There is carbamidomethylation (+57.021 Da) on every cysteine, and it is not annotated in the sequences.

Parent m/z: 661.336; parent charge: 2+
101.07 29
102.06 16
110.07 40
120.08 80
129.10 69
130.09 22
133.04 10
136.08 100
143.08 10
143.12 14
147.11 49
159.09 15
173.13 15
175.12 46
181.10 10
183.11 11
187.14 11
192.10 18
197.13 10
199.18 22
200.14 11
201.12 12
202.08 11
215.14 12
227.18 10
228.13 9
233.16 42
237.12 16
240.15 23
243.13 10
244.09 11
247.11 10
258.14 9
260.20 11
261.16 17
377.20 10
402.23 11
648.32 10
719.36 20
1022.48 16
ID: FLENVAAAETEK
Conf.: fairly confident, 90%
Mods: none
Formula: C58H92N14O21
Monoisotopic mass: 1320.6561 Da
Matched intensity: 39%
Cleavages seen: 5 of 11
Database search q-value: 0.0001
Source protein: FH1/FH2 domain-containing protein 1 (FHOD1, Q9Y613)
Location: 443-454
Organism: Homo sapiens
Measured neutral mass: 1320.657 Da
Residues the ladder does not order: F1-L2, E3-V5, A7-E9, T10-E11
Annotated peaks: 147.11 (y1) | 377.20 (y3) | 648.32 (y6) | 719.36 (y7) | 261.16 (b2) | 129.10 (y1-18) | 130.09 (y1-17) | 258.14 (y2-18) | 233.16 (a2) | 102.06 (imm(E)) | 120.08 (imm(F))

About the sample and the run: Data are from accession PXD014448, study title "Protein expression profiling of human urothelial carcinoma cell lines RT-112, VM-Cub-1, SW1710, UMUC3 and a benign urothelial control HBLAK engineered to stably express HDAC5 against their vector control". Origin (species): Homo sapiens. Sample details: strain: UM-UC-3; material: cultured cells; genotype: empty vector control; health: urothelial carcinoma; medium: DMEM GlutaMAX with 10% fetal calf serum. Peptides were generated by digestion with trypsin. Note that the data were acquired on Q Exactive with HCD fragmentation.